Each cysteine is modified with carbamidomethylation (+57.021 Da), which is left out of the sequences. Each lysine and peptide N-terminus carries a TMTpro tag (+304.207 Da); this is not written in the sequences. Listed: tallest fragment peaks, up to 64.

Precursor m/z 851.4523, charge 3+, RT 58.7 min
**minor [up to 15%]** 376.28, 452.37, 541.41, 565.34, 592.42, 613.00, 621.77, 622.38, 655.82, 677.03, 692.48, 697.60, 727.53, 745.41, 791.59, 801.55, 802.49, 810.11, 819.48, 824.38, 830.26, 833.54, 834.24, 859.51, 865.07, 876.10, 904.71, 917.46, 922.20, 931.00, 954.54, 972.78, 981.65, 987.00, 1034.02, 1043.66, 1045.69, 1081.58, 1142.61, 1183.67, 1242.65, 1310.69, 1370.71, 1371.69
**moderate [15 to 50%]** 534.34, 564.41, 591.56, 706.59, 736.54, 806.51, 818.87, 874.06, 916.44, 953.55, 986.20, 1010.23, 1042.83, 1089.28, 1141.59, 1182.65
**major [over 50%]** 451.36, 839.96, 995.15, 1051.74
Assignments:
| m/z | ion |
|---|---|
| 451.36 | y(1) +K |
| 564.41 | y(2) +L |
| 692.48 | y(3) +Q |
| 806.51 | y(4) +N |
| 953.55 | y(5) +M[Oxidation] |
| 1081.58 | y(6) +Q |
| 541.41 | y(6)++ |
| 1182.65 | y(7) +T |
| 1310.69 | y(8) +Q |
| 655.82 | y(8)++ |
| 706.59 | y(9)++ +T |
| 818.87 | y(11)++ +PQ |
| 876.10 | y(13)++ +GG |
| 904.71 | y(14)++ +G |
| 981.65 | y(16)++ +PG |
| 1010.23 | y(17)++ +G |
| 1045.69 | y(18)++ +A |
| 1089.28 | y(19)++ +S |
| 376.28 | b(1) +A |
| 534.34 | b(3) +SA |
| 745.41 | b(6) +GPG |
| 802.49 | b(7) +G |
| 859.51 | b(8) +G |
| 916.44 | b(9) +G |
| 1141.59 | b(11) +PQ |
| 1242.65 | b(12) +T |
| 621.77 | b(12)++ |
| 1370.71 | b(13) +Q |
| 736.54 | b(14)++ +T |
| 874.06 | b(16)++ +QM[Oxidation] |
| 931.00 | b(17)++ +N |
| 995.15 | b(18)++ +Q |
| 1051.74 | b(19)++ +L |
| 810.11 | y(11)-H2O++ |
| 613.00 | b(12)-H2O++ |
| 677.03 | b(13)-H2O++ |
| 791.59 | b(15)-H2O++ |
| 865.07 | b(16)-H2O++ |
| 986.20 | b(18)-H2O++ |
| 727.53 | b(14)-H2O++ or b(6)-H2O |
| 452.37 | y(1) iso1 |
| 565.34 | y(2) iso1 |
| 917.46 | b(9) iso1 |
| 954.54 | y(5) iso1 |
| 1142.61 | b(11) iso1 |
| 1183.67 | y(7) iso1 |
| 1371.69 | b(13) iso1 |
Sequence: ASAGPGGGGPQTQTQM[Oxidation]NQLK
Certainty: 0.99
Precursor error: +1.6 ppm | Intensity explained: 78% | Bond coverage: 17 of 19 | From protein: Probable ATP-dependent RNA helicase DDX6 (Ddx6, D3ZD73) | Location: 27-46 | Organism: Rattus norvegicus | Neutral mass: 2551.335 Da | Residues whose order the peaks leave open: P5-G6, P10-Q11

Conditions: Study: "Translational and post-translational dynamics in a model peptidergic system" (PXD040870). The origin of the sample is Rattus norvegicus. Proteome and phosphoproteome of rat supraoptic nucleus (neuronal cell bodies) and neurointermediate lobe (axonal terminals) were compared between control rats and rats water-deprived for 48 hours. Samples were TMTpro 16-plex labelled, pooled and fractionated by high pH reversed-phase chromatography before LC-MS/MS. Experimental condition: strain: Sprague Dawley; material: supraoptic nucleus (neuronal cell bodies); group: treatments mixed within TMT plex: control and 48 h water deprivation; fraction: 13. Digestion: trypsin. Acquisition: CID on Orbitrap Fusion Lumos. MS2 resolution: low (0.5 m/z tolerance).